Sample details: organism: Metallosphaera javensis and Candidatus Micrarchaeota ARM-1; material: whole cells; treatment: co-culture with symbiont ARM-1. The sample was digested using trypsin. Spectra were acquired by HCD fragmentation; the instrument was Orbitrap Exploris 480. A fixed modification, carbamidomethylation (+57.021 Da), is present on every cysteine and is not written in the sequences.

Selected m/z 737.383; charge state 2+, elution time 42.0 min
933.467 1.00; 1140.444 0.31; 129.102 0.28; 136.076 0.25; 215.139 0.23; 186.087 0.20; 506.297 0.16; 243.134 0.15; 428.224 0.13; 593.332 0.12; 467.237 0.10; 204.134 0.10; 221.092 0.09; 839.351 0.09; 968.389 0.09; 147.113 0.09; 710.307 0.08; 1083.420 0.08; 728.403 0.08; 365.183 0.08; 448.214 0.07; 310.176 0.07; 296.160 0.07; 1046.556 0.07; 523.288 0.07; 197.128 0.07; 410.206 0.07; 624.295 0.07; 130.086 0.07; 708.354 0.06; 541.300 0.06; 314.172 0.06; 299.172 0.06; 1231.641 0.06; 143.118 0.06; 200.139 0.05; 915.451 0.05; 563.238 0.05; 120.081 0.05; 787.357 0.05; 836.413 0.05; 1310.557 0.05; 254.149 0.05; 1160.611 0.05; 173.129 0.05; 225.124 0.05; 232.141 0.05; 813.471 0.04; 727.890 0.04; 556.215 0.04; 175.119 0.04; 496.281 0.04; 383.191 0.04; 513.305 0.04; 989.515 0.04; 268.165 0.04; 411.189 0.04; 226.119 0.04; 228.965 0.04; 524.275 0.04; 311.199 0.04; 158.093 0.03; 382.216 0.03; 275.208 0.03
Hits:
#1 ELANIPQDSPVYK: 99%
Modified residues: none
Chemical formula: C66H104N16O22
Calculated monoisotopic mass: 1472.7511 Da
Share of listed intensity explained: 64%
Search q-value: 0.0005
Observed mass: 1472.751 Da
Order not shown by the fragments: E1-L2, P10-V11
Fragment annotation: 129.102 y1-H2O | 130.086 y1-NH3 | 136.076 imm. Y | 147.113 y1 | 158.093 internal-AN-CO | 186.087 internal-AN | 197.128 internal-PV | 215.139 a2 | 225.124 b2-H2O | 226.119 internal-PQ | 243.134 b2 | 296.160 b3-H2O | 299.172 internal-LAN | 310.176 y2 | 314.172 b3 | 410.206 b4-H2O | 411.189 b4-NH3 | 467.237 y8 2+ | 506.297 y4 | 513.305 a5 | 523.288 b5-H2O | 524.275 b5-NH3 | 541.300 b5 | 593.332 y5 | 624.295 internal-PQDSPV | 708.354 y6 | 836.413 y7 | 915.451 y8-H2O | 933.467 y8 | 1046.556 y9 | 1160.611 y10 | 1231.641 y11
Probable second peptide in the scan: YGIGDEEFDSEGR [z=2] - 175.119 y1 | 221.092 b2 | 232.141 y2 | 448.214 y4 | 563.238 y5 | 710.307 y6 | 839.351 y7 | 1083.420 y9 | 1140.444 y10 | 1310.557 y12